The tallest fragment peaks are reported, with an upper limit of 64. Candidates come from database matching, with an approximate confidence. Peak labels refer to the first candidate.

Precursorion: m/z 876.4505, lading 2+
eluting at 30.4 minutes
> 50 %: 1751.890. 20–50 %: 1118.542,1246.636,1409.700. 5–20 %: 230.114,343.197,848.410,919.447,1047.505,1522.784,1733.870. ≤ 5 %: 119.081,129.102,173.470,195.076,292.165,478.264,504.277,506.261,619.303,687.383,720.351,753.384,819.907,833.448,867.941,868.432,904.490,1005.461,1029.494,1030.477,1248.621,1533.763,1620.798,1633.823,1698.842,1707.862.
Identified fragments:
230.114 → b2
292.165 → int YK
343.197 → b3
478.264 → a4
504.277 → y4
506.261 → b4
619.303 → y5
687.383 → b6-H2O
720.351 → y6
753.384 → y13-NH3^2
833.448 → b7
848.410 → y7
867.941 → p-NH3^2
904.490 → b8
919.447 → y8
1029.494 → y9-H2O
1030.477 → y9-NH3
1047.505 → y9
1118.542 → y10
1246.636 → y11
1248.621 → b11
1409.700 → y12
1522.784 → y13
1533.763 → b13
1620.798 → b14
1633.823 → y14-NH3
1751.890 → p
Candidate: TQIYKAQAQTDRESL (confident, 99%)
Elemental formula: C74H122N22O27; Monoisotopic mass: 1750.8850 Da; Intensity explained: 93%; Cleavages seen: 12 of 14; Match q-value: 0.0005; Organism: Homo sapiens; Observed mass: 1750.886 Da; Order not shown by the fragments: T1-Q2, R12-E13

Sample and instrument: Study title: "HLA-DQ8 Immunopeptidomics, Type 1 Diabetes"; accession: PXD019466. Source species: Homo sapiens. Conditions of this sample: material: B lymphoblastoid cells (EBV-transformed), HLA-DQ8 immunopurified peptides; extract: anti-HLA-DQ immunoaffinity, acid elution. Proteolytic digestion was not part of the sample preparation. The instrument in this experiment was Orbitrap Fusion.